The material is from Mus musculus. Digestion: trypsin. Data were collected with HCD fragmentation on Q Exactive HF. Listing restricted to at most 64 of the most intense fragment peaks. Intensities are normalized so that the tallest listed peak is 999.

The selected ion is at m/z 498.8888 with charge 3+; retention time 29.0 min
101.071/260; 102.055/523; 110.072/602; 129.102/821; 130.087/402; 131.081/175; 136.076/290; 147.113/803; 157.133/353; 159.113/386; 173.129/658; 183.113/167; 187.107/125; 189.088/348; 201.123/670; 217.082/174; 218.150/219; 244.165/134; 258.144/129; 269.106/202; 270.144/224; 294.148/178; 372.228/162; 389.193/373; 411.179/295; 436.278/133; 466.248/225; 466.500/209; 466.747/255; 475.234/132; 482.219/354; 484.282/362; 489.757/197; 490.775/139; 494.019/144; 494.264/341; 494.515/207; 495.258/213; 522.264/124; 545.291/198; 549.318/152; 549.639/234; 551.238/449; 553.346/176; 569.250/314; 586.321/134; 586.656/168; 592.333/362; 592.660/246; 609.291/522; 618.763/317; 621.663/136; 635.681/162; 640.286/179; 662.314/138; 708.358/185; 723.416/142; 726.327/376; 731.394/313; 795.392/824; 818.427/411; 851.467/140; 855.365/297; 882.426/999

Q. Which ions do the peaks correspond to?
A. 101.071 = imm. Q | 102.055 = imm. E | 110.072 = imm. H | 129.102 = y1-H2O | 130.087 = y1-NH3 | 136.076 = imm. Y | 147.113 = y1 | 201.123 = y2-NH3 | 218.150 = y2 | 269.106 = b2 | 411.179 = b4 | 482.219 = b5 | 495.258 = y4 | 551.238 = b6-H2O | 569.250 = b6 | 640.286 = b7 | 726.327 = y6 | 855.365 = y7

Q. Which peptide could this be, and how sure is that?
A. HMAAASAECQNYAK
Confidence in the match: 0.99
Not ruled out: none